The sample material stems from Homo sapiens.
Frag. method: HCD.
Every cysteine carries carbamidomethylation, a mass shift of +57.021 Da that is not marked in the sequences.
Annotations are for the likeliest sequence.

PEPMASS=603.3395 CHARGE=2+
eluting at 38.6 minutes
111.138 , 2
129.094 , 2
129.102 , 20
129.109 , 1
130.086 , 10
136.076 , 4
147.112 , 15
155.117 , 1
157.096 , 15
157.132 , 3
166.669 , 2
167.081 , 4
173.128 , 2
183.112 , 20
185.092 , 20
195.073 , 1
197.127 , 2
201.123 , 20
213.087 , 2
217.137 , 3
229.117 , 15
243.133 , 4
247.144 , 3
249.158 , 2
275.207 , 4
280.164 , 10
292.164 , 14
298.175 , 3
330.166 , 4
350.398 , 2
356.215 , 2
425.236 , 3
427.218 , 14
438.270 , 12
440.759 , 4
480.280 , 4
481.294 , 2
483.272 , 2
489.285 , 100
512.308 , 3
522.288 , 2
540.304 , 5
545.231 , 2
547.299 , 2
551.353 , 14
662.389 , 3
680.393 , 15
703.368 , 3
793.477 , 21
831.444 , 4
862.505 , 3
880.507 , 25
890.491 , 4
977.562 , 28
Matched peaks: 129.102 y1-H2O | 130.086 y1-NH3 | 136.076 imm. Y | 147.112 y1 | 157.096 internal PS-CO | 167.081 internal PS-H2O | 185.092 internal PS | 201.123 a2 | 213.087 internal DP | 229.117 b2 | 243.133 internal LE | 275.207 y2 | 292.164 internal YK | 298.175 a3 | 330.166 internal SLE | 356.215 internal LEI | 427.218 internal PSLE | 438.270 y3 | 440.759 y7++ | 480.280 y8-H2O++ | 489.285 y8++ | 540.304 internal PSLEI | 551.353 y4 | 662.389 y5-H2O | 680.393 y5 | 703.368 internal PSLEIY | 793.477 y6 | 862.505 y7-H2O | 880.507 y7 | 977.562 y8
Rank 1: LDPSLEIYKK
Match confidence: almost certain
Lower-ranked matches: nothing close
Mods: none
Theoretical neutral mass: 1204.6703 Da
Mass error: -4.9 ppm
Intensity explained: 84%
Cleavages seen: 8 of 9
Source protein: Coiled-coil domain-containing protein 134 (CCDC134, Q9H6E4)
Residues the ladder does not order: L1-D2